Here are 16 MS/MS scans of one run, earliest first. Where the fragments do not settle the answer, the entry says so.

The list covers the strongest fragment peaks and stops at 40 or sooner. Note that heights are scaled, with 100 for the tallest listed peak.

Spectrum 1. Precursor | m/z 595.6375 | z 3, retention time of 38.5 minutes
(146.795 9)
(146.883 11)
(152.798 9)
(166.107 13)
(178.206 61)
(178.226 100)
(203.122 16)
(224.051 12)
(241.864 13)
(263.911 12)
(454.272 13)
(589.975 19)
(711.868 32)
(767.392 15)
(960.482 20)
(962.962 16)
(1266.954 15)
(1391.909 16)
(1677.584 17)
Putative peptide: none found

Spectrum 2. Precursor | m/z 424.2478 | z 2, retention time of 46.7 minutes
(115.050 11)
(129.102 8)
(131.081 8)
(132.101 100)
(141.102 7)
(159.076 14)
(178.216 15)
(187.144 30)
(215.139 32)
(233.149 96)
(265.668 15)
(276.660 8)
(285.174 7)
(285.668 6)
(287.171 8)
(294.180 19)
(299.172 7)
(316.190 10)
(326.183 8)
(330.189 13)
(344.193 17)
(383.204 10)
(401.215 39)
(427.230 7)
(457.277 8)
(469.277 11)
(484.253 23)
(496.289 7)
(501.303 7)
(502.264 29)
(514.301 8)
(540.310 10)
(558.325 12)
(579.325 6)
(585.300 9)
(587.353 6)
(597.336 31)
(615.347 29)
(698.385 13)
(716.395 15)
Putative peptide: none found

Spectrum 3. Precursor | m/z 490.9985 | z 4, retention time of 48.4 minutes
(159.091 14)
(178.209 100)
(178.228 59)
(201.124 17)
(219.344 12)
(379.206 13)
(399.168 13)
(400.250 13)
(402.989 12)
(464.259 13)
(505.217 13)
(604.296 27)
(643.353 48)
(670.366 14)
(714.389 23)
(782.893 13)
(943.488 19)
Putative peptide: KDSSSVVEWTQAPK(gg)ER
Posterior probability: 90%
Assigned peaks: Imm-W = 159.091, b5 = 505.217, b6 = 604.296, y4 = 643.353, y5 = 714.389, y7 = 943.488

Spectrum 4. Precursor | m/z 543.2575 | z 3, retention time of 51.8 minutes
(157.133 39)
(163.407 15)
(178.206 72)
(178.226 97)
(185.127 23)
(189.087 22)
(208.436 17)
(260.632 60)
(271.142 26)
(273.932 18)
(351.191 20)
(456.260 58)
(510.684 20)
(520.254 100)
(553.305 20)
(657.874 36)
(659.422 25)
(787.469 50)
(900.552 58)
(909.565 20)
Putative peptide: unidentified

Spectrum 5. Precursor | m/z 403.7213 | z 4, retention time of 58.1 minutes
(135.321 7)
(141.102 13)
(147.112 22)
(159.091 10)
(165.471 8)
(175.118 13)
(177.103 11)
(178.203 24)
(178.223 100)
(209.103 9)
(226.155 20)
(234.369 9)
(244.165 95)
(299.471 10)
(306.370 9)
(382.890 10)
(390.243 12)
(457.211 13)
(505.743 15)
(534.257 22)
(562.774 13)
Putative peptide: unidentified

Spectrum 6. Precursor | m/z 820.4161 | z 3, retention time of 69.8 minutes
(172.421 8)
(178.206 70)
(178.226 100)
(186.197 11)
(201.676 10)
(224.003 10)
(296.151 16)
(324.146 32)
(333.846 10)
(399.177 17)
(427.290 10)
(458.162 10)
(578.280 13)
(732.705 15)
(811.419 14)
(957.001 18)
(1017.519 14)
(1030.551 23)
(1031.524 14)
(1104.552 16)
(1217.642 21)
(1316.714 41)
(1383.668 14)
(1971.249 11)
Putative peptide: no confident match

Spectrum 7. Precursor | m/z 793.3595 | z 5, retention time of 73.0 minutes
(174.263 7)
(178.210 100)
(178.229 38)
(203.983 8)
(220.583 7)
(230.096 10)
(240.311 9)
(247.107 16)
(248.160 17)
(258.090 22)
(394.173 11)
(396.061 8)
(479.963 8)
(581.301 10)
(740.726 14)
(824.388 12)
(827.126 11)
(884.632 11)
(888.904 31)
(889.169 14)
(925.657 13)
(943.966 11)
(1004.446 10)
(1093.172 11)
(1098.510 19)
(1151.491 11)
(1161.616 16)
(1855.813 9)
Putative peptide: no confident match

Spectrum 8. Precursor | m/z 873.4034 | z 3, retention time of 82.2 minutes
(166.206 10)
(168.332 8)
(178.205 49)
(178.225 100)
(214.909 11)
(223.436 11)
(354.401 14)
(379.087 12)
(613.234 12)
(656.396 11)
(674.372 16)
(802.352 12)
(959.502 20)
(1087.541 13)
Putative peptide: (pyro)-QEK(gg)M(ox)ATVWDEAEQDGIGEEVLK
Posterior probability: 60%
Assigned peaks: b4-NH3 = 613.234, y6 = 674.372, b6 = 802.352, y9 = 959.502

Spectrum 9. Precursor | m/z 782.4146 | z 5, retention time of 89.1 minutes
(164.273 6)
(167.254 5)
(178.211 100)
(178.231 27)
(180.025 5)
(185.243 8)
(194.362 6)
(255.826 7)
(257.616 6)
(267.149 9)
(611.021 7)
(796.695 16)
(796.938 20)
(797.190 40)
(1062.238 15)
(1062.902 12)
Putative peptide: none found

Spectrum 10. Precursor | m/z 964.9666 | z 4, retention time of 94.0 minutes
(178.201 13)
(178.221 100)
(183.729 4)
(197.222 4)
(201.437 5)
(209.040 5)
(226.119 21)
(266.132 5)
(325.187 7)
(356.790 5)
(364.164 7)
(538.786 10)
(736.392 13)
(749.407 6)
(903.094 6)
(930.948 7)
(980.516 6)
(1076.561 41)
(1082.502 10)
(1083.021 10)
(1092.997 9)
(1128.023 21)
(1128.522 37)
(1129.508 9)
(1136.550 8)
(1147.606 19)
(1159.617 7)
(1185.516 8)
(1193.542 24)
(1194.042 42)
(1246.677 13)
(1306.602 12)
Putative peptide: WVYHNHIFWTLPHEYC(cam)AMPQVAPDLYAELQK
Posterior probability: 60%
Assigned peaks: PQV internal = 325.187, PHE internal = 364.164, y9^2+ = 538.786, y13^2+ = 736.392, b14^2+ = 930.948, y9 = 1076.561, b17^2+ = 1128.023, b17^2+ M+1 = 1128.522, y10 = 1147.606, b18^2+ = 1193.542, b18^2+ M+1 = 1194.042, y11 = 1246.677

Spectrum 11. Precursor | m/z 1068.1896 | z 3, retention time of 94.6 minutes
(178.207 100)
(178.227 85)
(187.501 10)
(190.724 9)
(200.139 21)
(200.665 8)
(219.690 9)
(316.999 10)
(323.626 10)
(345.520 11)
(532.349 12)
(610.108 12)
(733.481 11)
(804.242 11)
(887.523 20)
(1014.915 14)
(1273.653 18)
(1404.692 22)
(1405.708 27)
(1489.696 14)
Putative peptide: no peptide assigned

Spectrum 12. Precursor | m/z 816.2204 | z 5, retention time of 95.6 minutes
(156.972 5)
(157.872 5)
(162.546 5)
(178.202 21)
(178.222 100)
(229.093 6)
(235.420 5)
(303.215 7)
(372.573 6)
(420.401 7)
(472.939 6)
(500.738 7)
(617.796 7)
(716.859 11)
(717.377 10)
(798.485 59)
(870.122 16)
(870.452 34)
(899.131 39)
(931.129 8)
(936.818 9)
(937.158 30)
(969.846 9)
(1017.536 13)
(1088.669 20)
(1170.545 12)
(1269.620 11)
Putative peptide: NNWEK(gg)EIAAVISPELEHLDKTLPTM(ox)NNLISQDKR
Posterior probability: 60%
Assigned peaks: b2 = 229.093, y2 = 303.215, y12^2+ = 716.859, y22^3+ = 870.122, y22^3+ M+1 = 870.452, y23^3+ = 899.131, y24^3+ = 936.818, y24^3+ M+1 = 937.158, y25^3+ = 969.846, b9 = 1170.545, b10 = 1269.620

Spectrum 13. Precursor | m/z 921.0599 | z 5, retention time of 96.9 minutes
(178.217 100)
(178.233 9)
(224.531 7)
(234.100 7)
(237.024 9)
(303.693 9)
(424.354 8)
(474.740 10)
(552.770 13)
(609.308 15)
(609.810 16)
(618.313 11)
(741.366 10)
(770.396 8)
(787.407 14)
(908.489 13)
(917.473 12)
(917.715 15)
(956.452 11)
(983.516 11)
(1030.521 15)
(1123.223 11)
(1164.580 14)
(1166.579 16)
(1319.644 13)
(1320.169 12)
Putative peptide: not identified

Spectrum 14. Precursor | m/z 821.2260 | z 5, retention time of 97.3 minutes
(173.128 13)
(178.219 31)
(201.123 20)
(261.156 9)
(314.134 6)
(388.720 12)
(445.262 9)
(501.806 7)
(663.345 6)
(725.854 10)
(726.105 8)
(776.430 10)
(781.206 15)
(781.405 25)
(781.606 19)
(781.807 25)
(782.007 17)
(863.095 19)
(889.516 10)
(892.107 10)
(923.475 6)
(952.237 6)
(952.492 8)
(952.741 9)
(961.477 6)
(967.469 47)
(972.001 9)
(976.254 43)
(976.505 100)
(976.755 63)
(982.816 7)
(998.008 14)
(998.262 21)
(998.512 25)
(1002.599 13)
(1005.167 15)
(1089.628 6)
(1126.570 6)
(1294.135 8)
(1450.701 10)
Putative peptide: ISPDTVLHLILPESPGSHEESREYSLEEVK(gg)ELLNK
Posterior probability: 40%
Next best: ISPDTVLHLILPESPGSHEESREYSLEEVKELLNK(gg), 20%
The fragments leave the site open.
Assigned peaks (best match): a2 = 173.128, b2 = 201.123, y2 = 261.156, PDT internal = 314.134, PDTVLH internal = 663.345, y33^5+ = 781.206, y12-NH3^2+ = 781.405, y21^3+ = 863.095, y22^3+ = 892.107, y24^3+ = 967.469, y25^3+ = 1005.167, b10 = 1089.628, y21^2+ = 1294.135, y24^2+ = 1450.701

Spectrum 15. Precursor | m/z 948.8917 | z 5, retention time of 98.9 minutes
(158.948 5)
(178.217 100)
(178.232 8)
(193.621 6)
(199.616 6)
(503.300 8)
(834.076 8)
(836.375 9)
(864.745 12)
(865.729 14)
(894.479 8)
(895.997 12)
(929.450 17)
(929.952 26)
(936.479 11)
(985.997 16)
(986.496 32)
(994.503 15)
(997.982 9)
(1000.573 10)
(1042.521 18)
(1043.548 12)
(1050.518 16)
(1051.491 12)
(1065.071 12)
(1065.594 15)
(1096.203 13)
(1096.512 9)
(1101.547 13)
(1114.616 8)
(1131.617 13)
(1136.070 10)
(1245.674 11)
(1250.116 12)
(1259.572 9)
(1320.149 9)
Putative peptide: no peptide assigned

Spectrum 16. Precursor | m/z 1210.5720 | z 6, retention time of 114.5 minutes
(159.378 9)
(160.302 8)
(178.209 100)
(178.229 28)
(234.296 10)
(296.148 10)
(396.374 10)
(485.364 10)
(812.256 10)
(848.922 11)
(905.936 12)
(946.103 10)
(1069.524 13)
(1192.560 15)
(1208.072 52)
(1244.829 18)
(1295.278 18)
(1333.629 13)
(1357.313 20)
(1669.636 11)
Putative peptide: unassigned

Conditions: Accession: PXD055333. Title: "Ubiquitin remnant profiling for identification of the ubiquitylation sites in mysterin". The sample was taken from Homo sapiens. The protease used was trypsin. The peptide ions were fragmented by HCD; the mass spectrometer was Orbitrap Fusion Lumos.